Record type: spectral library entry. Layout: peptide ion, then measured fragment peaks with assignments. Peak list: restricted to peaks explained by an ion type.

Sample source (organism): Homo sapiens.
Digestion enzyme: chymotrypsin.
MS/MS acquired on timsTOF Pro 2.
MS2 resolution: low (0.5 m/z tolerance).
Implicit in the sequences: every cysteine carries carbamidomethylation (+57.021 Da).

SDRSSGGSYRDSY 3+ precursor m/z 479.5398
331.18/10 a3
446.23/10 b4
522.28/11 y4-H2O
527.27/20 b10^2
533.26/19 b5
540.27/44 y4
541.27/12 y4 M+1
584.77/11 b11^2
617.80/20 y11^2
628.29/82 b12^2
647.30/85 b7
648.29/15 b7 M+1
703.32/100 y5
704.32/28 y5 M+1
734.32/29 b8
735.32/11 b8 M+1
790.34/29 y6
791.34/10 y6 M+1
847.36/25 y7
848.37/10 y7 M+1
How sure: confident, 99%

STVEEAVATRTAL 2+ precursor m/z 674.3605
270.18/9 b3-H2O
417.22/7 b4
460.32/24 y4
543.32/8 y5-H2O
546.26/20 b5
561.36/34 y5
562.37/9 y5 M+1
580.34/10 y11^2
599.29/25 b6-H2O
617.30/15 b6
618.30/8 b6 M+1
632.39/100 y6
633.40/32 y6 M+1
665.37/19 parent-H2O^2
716.36/17 b7
717.36/6 b7 M+1
731.45/48 y7
732.45/9 y7 M+1
787.39/10 b8
802.49/53 y8
803.49/25 y8 M+1
931.52/37 y9
932.52/19 y9 M+1
1060.55/26 y10
1061.55/8 y10 M+1
How sure: confident, 99%

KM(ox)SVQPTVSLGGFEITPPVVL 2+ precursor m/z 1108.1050
462.26/4 b4
524.37/100 y5
525.37/36 y5 M+1
590.32/16 b5
625.41/22 y6
626.42/9 y6 M+1
738.49/2 y7
846.43/4 b16^2
887.46/11 b8
888.48/4 b8 M+1
894.96/2 b17^2
993.01/12 b19^2
1043.05/19 b20^2
1087.54/3 b10
1099.09/4 parent-H2O^2
1691.80/3 b16
How sure: confident, 99%

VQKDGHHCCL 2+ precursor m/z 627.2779
452.19/10 y3
471.28/14 b4
513.74/61 y8^2
528.30/9 b5
577.77/100 y9^2
589.24/48 y4
618.30/30 parent-H2O^2
665.36/11 b6
783.32/14 y6
802.41/42 b7
898.33/31 y7
945.48/9 b8-NH3
1026.41/75 y8
1027.42/27 y8 M+1
How sure: confident, 99%

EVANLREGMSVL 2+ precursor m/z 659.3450
201.16/31 a2
229.15/14 b2
300.19/22 b3
318.23/26 y3
500.78/17 b9^2 or y9-H2O^2
509.30/16 b5-H2O
527.27/15 b5
544.29/83 b10^2
665.39/15 b6-H2O
683.40/27 b6
791.42/43 y7
792.42/15 y7 M+1
812.44/21 b7
841.40/16 a8
851.45/15 b8-H2O
852.43/18 b8-NH3
869.45/32 b8
904.49/45 y8
905.50/14 y8 M+1
982.47/20 b9-H2O
983.47/20 b9-NH3
1000.48/56 b9
1018.54/37 y9
1019.53/27 y9 M+1
1069.50/90 b10-H2O
1070.50/51 b10-H2O M+1
1087.51/91 b10
1088.51/50 b10 M+1
1089.56/100 y10
1090.56/52 y10 M+1
1168.55/15 b11-H2O
1186.57/15 b11
How sure: confident, 99%